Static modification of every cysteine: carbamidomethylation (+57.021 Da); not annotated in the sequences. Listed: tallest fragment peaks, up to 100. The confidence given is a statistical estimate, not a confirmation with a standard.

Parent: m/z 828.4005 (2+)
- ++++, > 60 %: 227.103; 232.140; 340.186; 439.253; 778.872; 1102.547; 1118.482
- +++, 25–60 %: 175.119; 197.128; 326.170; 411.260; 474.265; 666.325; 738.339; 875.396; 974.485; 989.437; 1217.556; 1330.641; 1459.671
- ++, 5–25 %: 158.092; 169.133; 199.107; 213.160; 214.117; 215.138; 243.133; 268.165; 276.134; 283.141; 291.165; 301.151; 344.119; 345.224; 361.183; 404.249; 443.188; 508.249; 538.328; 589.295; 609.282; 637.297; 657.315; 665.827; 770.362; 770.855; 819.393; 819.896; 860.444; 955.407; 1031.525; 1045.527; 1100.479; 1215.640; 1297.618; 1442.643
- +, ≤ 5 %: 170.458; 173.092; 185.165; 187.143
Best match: VPELVENHTEFEGR, near certain
Mods: none; Elemental formula: C72H110N20O25; Intensity explained: 75%; Taxon: Ruegeria pomeroyi; Observed mass: 1654.786 Da; Order not shown by the fragments: none
What each peak is:
- 175.12: y1
- 232.14: y2
- 361.18: y3
- 508.25: y4
- 637.30: y5
- 738.34: y6
- 875.40: y7
- 989.44: y8
- 1118.48: y9
- 1217.56: y10
- 609.28: y10^2
- 1330.64: y11
- 665.83: y11^2
- 1459.67: y12
- 778.87: y13^2
- 197.13: b2
- 326.17: b3
- 439.25: b4
- 538.33: b5
- 158.09: y1-NH3
- 1100.48: y9-H2O
- 657.32: y11-NH3^2
- 1442.64: y12-NH3
- 770.36: y13-NH3^2
- 169.13: a2
- 411.26: a4
- 819.39: prec-H2O^2
- 819.90: prec-NH3^2
- 185.17: internal LV-CO
- 199.11: internal PE-CO
- 213.16: internal LV
- 215.14: internal EL-CO
- 227.10: internal PE
- 243.13: internal EL
- 340.19: internal PEL

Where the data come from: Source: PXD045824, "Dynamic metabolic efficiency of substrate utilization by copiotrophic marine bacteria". Organisms in this study: Alteromonas macleodii and Ruegeria pomeroyi DSS-3. The sample: strain: DSS-3; material: cells; medium: acetate. Digestion was done with trypsin. The instrument was Orbitrap Fusion.